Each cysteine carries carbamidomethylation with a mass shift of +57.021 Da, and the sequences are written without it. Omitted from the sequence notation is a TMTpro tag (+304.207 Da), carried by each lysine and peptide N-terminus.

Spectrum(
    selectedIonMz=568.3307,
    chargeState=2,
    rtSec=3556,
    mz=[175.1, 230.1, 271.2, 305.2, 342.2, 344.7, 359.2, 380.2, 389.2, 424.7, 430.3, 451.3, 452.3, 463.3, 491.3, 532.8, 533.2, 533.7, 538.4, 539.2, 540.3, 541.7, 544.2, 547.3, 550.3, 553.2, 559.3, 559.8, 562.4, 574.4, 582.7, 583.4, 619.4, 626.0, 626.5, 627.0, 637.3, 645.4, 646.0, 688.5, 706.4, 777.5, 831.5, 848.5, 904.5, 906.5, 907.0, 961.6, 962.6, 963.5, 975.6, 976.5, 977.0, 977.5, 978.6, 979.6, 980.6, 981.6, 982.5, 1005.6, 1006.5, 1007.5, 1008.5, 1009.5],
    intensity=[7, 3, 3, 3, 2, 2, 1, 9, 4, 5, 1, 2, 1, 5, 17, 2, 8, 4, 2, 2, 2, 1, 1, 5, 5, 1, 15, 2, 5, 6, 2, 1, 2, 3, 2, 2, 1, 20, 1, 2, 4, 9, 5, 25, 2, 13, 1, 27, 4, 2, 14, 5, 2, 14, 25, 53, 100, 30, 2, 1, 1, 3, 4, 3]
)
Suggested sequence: WAGSAAIR
Conf.: near certain
Modified residues: only the fixed ones | Bonds covered: 6 of 7 | Source protein: Pigment protein (KY5_8117, A0A291QNQ0) | Position in protein: 338-345 | Species: Streptomyces formicae | Residues the ladder does not order: G3-S4
Ion assignments:
175.1,y1
271.2,y2-NH3
342.2,y3-NH3
463.3,a1
491.3,b1
559.3,p-H2O(2+)
562.4,b2
574.4,y6
645.4,y7
688.5,b4-H2O
706.4,b4
777.5,b5
831.5,b6-NH3
848.5,b6
961.6,b7
962.6,b7 iso1

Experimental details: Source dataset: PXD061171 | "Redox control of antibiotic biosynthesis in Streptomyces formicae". The sample was obtained from Streptomyces formicae. Digestion of the proteins employed trypsin. Run on Orbitrap Eclipse, fragmented with CID. MS2 resolution: low (0.5 m/z tolerance).